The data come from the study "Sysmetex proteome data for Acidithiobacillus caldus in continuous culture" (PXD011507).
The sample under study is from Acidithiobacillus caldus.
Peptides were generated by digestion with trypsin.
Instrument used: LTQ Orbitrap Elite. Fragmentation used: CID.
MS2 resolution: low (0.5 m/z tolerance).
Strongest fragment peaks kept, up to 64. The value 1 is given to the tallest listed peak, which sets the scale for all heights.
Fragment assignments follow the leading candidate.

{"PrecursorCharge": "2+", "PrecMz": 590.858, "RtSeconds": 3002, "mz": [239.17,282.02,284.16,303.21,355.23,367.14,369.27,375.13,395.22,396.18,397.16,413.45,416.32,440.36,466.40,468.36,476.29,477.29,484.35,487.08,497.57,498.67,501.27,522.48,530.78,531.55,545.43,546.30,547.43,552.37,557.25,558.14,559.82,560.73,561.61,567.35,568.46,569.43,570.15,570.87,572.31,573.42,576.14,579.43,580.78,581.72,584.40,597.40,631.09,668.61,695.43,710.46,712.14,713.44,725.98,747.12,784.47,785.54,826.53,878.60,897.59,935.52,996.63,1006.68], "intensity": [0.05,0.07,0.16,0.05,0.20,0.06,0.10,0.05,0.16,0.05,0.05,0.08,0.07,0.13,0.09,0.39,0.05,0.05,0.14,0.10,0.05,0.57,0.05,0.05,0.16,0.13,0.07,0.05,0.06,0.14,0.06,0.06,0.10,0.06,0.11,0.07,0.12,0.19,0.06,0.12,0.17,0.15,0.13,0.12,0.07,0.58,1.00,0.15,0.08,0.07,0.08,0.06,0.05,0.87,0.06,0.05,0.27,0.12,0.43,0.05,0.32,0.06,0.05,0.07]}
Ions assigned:
- 284.16: b3
- 303.21: y2
- 355.23: b4
- 416.32: y3
- 440.36: a5 or y8-H2O(2+)
- 468.36: b5
- 498.67: y9(2+)
- 567.35: y5-NH3
- 569.43: a6
- 579.43: b6-H2O
- 581.72: parent-H2O(2+)
- 584.40: y5
- 597.40: b6
- 695.43: y6-H2O
- 713.44: y6
- 826.53: y7
- 878.60: b9
- 897.59: y8
- 996.63: y9
- 1006.68: b10
Interpretation: ALVALEPALQR, probability 0.99
Explained intensity: 59%
Bonds covered: 8 of 10
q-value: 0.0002
Protein match: Chromosome partitioning protein ParB (BAE27_14980, A0A1E7YWR8)
Position in protein: 183-193
Organism: Acidithiobacillus caldus
Residues whose order the peaks leave open: A1-L2, P7-A8